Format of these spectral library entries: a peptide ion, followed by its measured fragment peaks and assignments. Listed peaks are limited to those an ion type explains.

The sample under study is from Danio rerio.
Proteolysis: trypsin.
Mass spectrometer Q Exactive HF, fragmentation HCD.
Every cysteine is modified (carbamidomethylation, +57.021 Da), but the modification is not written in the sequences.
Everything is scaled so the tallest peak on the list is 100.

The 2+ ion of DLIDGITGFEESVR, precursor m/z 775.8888
120.082   10 = immonium F | 143.118   8 = internal-GI-CO | 171.114   3 = internal-GI |
175.119   10 = y1 | 199.181   3 = internal-LI-CO | 201.124   63 = a2 |
227.176   3 = internal-LI | 229.119   57 = b2 | 286.140   12 = internal-IDG |
342.204   10 = b3 | 361.220   8 = y3 | 387.188   3 = internal-DGIT |
399.225   3 = internal-LIDG | 457.232   4 = b4 | 486.254   5 = a5 |
490.263   7 = y4 | 514.253   17 = b5 | 619.305   8 = y5 |
766.379   9 = y6 | 823.398   45 = y7 | 906.441   3 = y8-H2O |
924.442   100 = y8 | 1037.529   12 = y9 | 1094.550   41 = y10 |
1191.561   5 = y11-H2O | 1209.577   64 = y11
Conf.: 99%